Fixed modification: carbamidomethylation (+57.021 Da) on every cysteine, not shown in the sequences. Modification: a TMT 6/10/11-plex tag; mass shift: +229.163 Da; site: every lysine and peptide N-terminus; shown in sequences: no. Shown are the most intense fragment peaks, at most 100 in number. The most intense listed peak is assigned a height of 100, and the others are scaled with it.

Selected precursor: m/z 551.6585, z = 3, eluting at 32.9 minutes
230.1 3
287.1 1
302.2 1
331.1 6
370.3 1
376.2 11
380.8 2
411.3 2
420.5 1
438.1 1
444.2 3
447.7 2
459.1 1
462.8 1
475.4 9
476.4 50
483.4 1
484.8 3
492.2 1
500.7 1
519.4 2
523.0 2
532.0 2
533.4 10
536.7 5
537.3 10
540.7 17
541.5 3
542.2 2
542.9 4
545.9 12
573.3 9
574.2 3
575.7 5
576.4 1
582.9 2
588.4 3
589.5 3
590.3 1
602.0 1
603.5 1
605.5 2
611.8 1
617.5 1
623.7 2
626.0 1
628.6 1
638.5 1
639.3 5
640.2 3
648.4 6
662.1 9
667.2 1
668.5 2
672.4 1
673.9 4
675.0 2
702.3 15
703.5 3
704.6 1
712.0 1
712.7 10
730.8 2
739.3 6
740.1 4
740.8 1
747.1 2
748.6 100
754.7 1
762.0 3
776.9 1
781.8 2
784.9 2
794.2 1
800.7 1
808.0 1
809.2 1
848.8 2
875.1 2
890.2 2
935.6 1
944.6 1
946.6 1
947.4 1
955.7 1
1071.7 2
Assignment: not identified

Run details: Sample organism: Homo sapiens. Recorded for this sample: material: cell line lysate. Peptides were produced with trypsin as the protease. The fragmentation method was CID, and the measurements were made on Orbitrap Fusion. Low-resolution MS/MS; allow 0.5 m/z on fragment masses.